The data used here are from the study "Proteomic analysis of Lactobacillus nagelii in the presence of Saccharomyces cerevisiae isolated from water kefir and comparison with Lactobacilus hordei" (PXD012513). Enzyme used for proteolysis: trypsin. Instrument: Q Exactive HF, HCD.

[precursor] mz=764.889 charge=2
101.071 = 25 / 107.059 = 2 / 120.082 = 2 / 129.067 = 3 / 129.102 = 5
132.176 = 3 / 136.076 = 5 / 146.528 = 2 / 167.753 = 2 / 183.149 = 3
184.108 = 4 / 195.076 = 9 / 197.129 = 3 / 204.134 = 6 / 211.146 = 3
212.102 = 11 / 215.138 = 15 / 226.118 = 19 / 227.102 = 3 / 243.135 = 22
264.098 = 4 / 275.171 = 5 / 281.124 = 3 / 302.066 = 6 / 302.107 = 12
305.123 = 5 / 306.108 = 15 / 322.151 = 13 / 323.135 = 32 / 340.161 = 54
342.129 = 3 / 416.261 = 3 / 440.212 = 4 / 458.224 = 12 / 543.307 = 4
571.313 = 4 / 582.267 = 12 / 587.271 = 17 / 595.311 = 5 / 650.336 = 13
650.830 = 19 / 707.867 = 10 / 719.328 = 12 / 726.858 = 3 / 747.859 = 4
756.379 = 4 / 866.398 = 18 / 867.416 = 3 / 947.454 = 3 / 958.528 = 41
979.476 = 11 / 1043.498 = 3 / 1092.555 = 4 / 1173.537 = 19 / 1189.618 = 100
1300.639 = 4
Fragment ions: [(204.134, "y2 +GK"), (275.171, "y3 +A"), (582.267, "y5 +C(+57.02)F"), (719.328, "y6 +H"), (866.398, "y7 +F"), (979.476, "y8 +I"), (1092.555, "y9 +I"), (1189.618, "y10 +P"), (595.311, "y10^2+"), (707.867, "y12^2+ +PQ"), (212.102, "b2 +NP"), (340.161, "b3 +Q"), (129.102, "y1-H2O"), (1300.639, "y11-NH3"), (650.830, "y11-NH3^2+"), (195.076, "b2-NH3"), (322.151, "b3-H2O"), (323.135, "b3-NH3"), (184.108, "a2"), (756.379, "precursor-NH3^2+"), (129.067, "internal AG"), (226.118, "internal PQ"), (101.071, "imm. Q"), (120.082, "imm. F")]
Peptide candidates: {"NPQPIIFHC(+57.02)FAGK": "firm, 99%"}
Mods: carbamidomethylation on C9 | Formula: C71H105N19O17S | Calculated mass: 1527.7657 Da | Bond coverage: 10 of 12 | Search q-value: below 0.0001 | From protein: Protein tyrosine phosphatase (BSQ49_00540, A0A3S6QLX3) | Protein positions: 136-148 | Precursor neutral mass: 1527.763 Da | Order not shown by the fragments: C9-F10, G12-K13